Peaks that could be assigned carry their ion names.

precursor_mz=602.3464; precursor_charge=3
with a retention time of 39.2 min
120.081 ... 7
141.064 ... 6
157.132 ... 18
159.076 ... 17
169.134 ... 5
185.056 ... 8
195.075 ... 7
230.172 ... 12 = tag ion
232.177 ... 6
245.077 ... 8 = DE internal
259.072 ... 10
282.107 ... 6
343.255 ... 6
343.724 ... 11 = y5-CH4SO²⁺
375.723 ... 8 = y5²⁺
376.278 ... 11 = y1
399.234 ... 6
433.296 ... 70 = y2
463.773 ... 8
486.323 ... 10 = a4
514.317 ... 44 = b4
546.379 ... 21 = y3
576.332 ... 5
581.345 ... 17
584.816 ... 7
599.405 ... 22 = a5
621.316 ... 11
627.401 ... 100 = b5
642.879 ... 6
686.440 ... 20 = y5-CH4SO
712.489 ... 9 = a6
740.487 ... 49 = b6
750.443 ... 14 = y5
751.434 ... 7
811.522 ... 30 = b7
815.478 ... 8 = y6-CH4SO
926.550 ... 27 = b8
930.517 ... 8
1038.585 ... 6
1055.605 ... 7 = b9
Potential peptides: {"(+229.16)-VGGAILADEM(+15.99)GLGK(+229.16)": "firm"}
Intensity explained: 73%; Bonds covered: 9 of 13; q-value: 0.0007

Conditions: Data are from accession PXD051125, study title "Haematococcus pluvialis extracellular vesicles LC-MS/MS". Sample conditions: organism: Haematococcus pluvialis; material: extracellular vesicles from culture medium; treatment: high light (350 µmol/m2/s) and sodium acetate (45 mM) stress; extract: exosome protein extraction kit, tryptic peptides; method: TMT labelling, HPLC fractionation, LC-MS/MS. Digestion: trypsin.